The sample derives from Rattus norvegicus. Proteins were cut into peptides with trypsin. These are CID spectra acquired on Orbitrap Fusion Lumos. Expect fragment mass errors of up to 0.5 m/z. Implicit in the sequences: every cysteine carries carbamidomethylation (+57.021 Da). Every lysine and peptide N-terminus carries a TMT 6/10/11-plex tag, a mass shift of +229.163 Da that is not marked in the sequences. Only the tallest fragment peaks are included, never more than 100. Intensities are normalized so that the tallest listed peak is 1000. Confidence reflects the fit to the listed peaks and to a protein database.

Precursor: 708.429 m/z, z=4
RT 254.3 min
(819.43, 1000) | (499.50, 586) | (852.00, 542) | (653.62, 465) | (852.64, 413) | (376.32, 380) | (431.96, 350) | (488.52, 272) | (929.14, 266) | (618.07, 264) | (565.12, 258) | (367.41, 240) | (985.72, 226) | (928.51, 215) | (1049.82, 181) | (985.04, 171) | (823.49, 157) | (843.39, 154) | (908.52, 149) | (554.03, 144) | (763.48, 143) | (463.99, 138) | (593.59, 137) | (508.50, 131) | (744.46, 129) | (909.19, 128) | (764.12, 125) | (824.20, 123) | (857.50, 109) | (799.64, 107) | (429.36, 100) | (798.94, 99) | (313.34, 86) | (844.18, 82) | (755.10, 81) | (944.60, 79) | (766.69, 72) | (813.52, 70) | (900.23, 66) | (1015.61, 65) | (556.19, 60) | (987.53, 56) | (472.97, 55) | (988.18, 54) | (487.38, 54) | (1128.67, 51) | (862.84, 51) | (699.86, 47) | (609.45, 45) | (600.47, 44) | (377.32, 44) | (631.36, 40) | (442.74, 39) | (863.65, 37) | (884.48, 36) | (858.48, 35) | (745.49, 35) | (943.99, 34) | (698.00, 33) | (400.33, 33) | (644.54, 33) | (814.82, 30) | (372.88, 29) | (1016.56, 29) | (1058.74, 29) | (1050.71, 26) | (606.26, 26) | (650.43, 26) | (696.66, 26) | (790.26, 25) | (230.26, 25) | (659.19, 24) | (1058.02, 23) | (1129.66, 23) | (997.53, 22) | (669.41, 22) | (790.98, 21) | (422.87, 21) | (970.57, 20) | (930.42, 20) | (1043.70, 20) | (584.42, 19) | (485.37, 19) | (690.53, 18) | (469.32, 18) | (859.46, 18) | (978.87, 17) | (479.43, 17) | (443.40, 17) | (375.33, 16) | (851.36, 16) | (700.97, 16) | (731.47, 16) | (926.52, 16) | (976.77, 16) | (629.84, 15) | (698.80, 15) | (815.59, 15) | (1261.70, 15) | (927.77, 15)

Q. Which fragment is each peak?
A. 367.41 = y2²⁺ | 376.32 = y1 | 377.32 = y1 13C | 400.33 = b2 | 429.36 = b7²⁺ | 431.96 = y3²⁺ | 487.38 = b3 | 488.52 = y4²⁺ | 508.50 = b9²⁺ | 554.03 = y5²⁺ | 565.12 = b10²⁺ | 593.59 = b11²⁺ | 618.07 = y6²⁺ | 631.36 = b5 | 650.43 = b12²⁺ | 653.62 = y7²⁺ | 744.46 = b6 | 745.49 = b6 13C | 763.48 = b14²⁺ | 798.94 = b15²⁺ | 823.49 = y10²⁺ | 852.00 = y11²⁺ | 857.50 = b7 | 858.48 = b7 13C | 908.52 = y12²⁺ | 928.51 = b17²⁺ | 943.99 = y13²⁺ | 944.60 = b8 | 985.04 = b18²⁺ | 997.53 = b9-H2O | 1015.61 = b9 | 1016.56 = b9 13C | 1049.82 = b19²⁺ | 1128.67 = b10 | 1129.66 = b10 13C

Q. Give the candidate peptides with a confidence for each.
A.
1. AVSSGILSALGNLLAQMIEKK | secure

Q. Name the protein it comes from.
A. Peroxisomal membrane protein 2 (Pxmp2, Q07066), residues 38 to 58; it is shared, with other genes numbering 1.

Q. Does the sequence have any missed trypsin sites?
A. 1, C-terminal to K20.

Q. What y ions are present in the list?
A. y1, y2, y3, y4, y5, y6, y7, y10, y11, y12 and y13.